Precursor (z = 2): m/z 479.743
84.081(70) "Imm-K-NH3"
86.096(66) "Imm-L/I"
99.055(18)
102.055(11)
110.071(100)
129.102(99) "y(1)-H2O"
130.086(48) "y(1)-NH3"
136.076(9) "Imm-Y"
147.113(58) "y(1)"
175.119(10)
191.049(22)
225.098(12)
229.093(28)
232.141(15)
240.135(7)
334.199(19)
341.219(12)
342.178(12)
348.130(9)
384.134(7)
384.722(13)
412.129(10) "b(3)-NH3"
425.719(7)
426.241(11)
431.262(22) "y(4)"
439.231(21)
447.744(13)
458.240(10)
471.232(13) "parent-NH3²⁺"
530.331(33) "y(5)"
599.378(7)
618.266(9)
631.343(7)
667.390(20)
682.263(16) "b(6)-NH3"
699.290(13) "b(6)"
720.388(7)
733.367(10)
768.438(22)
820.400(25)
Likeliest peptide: KGY[Phospho]VGNIK [99%]
Modifications: phosphorylation on Y3
Molecular formula: C40H68N11O14P
Matched intensity: 50%
Order not shown by the fragments: K1-Y3, G5-N6

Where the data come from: Sample origin: Borreliella burgdorferi.